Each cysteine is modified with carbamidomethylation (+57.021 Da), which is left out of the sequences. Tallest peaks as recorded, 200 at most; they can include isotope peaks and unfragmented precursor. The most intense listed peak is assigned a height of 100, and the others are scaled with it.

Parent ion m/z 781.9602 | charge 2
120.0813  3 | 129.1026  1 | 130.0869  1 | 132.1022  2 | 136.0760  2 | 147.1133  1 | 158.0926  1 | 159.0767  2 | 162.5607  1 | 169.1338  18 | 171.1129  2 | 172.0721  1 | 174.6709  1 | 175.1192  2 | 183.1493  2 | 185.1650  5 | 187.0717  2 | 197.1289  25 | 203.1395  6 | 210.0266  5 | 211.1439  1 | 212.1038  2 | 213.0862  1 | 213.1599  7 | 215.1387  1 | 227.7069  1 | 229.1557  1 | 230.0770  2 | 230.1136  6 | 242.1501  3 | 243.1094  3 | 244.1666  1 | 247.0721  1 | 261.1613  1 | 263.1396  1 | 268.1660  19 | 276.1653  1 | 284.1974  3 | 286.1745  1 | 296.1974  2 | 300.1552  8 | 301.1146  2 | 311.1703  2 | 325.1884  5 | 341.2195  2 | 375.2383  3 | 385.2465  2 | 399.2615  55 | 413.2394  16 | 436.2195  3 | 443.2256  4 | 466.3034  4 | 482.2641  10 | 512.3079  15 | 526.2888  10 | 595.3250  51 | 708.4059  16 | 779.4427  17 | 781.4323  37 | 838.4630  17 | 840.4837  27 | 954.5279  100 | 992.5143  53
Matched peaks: 132.1022 -> y1 +L; 203.1395 -> y2 +A; 399.2615 -> y4 +PV; 213.1599 -> b2 +LV; 284.1974 -> b3 +A; 413.2394 -> b4 +E; 512.3079 -> b5 +V; 840.4837 -> b8 +SLQ; 954.5279 -> b9 +N; 185.1650 -> a2; 385.2465 -> a4; 169.1338 -> int PV-CO; 171.1129 -> int VA; 183.1493 -> int PL-CO; 197.1289 -> int PV; 211.1439 -> int PL; 212.1038 -> int NP; 242.1501 -> int LQ; 243.1094 -> int QN; 268.1660 -> int PVA; 300.1552 -> int VAE; 325.1884 -> int NPL; 443.2256 -> int SLQN
Possible sequences:
1. LVAEVSLQNPLPVAL [near certain]
PTMs: none
Elemental formula: C72H123N17O21
Theoretical neutral mass: 1561.9079 Da
Precursor mass error: -1.3 ppm
Explained intensity: 55%
Bonds covered: 9 of 14
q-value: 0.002
Species: Homo sapiens
Precursor neutral mass: 1561.906 Da
Cleavage: one end was not made by the enzyme
Residues whose order the peaks leave open: L1-V2, S6-Q8, P10-L11, P12-V13

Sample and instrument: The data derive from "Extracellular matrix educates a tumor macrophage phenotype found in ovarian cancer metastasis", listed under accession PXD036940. This one is from Homo sapiens. Sample details: clinical group: ovarian cancer metastasis; extract: ECM enrichment, urea solubilization, trypsin digest. Proteins were cut into peptides with trypsin. Instrument: Q Exactive.